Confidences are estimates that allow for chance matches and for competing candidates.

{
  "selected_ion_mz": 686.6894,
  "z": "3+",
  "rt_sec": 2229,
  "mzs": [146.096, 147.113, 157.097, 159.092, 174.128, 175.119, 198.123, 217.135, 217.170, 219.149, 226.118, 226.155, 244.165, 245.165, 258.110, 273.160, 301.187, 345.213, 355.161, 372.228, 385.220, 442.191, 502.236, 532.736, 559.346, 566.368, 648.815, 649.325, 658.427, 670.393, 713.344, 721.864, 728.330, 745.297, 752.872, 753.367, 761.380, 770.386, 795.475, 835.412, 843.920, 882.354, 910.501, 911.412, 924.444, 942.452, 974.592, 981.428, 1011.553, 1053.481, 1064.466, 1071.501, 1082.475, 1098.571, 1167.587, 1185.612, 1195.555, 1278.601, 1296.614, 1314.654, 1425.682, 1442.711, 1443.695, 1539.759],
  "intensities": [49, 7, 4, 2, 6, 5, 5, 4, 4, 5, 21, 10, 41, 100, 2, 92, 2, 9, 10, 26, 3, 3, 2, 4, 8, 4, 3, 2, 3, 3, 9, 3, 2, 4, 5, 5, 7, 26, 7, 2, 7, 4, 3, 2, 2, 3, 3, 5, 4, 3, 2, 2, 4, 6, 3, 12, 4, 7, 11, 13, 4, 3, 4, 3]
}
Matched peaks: 245.17 = a2 | 273.16 = b2 | 244.17 = y2 | 372.23 = b3 | 770.39 = y14++ | 226.12 = int PQ | 1314.65 = y12 | 1185.61 = y11 | 355.16 = int PQE | 226.16 = y2-H2O | 345.21 = y3 | 713.34 = y13-NH3++ | 559.35 = y5 | 761.38 = y14-H2O++ | 795.48 = y7 | 147.11 = y1 | 843.92 = y15++ | 1098.57 = y10 | 198.12 = int PQ-CO | 1425.68 = y13-NH3 | 1011.55 = y9 | 1539.76 = y14 | 442.19 = int PQES | 910.50 = y8 | 1442.71 = y13 | 721.86 = y13++ | 835.41 = y15-NH3++ | 258.11 = int QE
Suggested sequence: (+26.02)-VFVFPQESSTDHVTLTPK
Confidence: good
Modifications: an acetaldehyde adduct on the N-terminus
Error: -0.3 ppm
Intensity explained: 71%
Backbone bonds with an ion: 14 of 17

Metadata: Source species: Ursus arctos arctos. Experimental condition: material: blood plasma (EDTA); extract: 50K MWCO filter permeate. Digestion enzyme: trypsin. MS/MS on Q Exactive HF, fragmentation by HCD.